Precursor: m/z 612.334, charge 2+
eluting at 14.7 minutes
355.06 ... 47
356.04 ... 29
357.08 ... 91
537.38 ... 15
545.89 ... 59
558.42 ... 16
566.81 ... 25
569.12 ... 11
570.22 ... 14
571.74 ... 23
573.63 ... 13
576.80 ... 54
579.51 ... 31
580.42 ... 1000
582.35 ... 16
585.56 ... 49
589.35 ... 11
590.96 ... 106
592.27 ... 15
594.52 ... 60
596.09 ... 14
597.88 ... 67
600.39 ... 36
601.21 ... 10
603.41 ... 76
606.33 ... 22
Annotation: none made
Sequence: (tmt)-AGITSAM(ox)ATR
Certainty: 60%

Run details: The material is from Homo sapiens. Experimental condition: run type: fraction series; material: hiPSC-derived pancreatic endocrine cells and adult pancreatic islets (mixed in TMT pool); extract: basic pH reversed-phase peptide fraction. Digestion protease: trypsin. Recorded with CID fragmentation (instrument: Orbitrap Fusion). Low-resolution MS/MS; allow 0.5 m/z on fragment masses.